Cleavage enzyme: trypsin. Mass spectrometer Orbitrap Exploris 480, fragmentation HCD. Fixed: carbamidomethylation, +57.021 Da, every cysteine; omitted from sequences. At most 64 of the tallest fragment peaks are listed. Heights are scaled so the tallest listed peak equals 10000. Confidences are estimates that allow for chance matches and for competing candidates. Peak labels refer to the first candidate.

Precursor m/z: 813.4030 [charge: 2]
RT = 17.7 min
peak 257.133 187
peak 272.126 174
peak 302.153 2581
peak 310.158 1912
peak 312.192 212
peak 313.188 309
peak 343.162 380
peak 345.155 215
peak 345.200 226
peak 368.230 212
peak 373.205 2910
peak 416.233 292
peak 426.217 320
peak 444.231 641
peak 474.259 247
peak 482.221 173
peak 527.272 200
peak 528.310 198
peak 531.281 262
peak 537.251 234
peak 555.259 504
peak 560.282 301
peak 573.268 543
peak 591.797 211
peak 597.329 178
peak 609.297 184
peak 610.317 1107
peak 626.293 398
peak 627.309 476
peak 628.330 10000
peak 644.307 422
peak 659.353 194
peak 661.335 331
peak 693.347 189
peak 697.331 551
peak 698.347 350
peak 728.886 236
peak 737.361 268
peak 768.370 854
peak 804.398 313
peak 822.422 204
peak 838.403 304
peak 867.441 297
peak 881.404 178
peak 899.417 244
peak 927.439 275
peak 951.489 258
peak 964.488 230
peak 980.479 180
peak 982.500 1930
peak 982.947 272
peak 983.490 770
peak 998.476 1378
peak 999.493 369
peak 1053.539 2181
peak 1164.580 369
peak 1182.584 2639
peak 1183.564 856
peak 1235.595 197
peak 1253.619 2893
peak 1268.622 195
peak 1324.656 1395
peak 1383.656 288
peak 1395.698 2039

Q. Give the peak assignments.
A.
373.205 → y3
474.259 → y4
531.281 → y5
628.330 → y6
982.500 → y7
1053.539 → y8
527.272 → y8++
1182.584 → y9
591.797 → y9++
1324.656 → y11
1395.698 → y12
698.347 → y12++
302.153 → b3
444.231 → b5
573.268 → b6
644.307 → b7
998.476 → b8
1253.619 → b11
627.309 → b11++
610.317 → y6-H2O
964.488 → y7-H2O
1164.580 → y9-H2O
426.217 → b5-H2O
555.259 → b6-H2O
626.293 → b7-H2O
980.479 → b8-H2O
1235.595 → b11-H2O
416.233 → a5
804.398 → precursor-H2O++
272.126 → internal-AAE
313.188 → internal-VAAA
343.162 → internal-AAAE
482.221 → internal-PGTPE

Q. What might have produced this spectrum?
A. MVAAAEAK[Biotin]PGTPEK (prob. 0.90)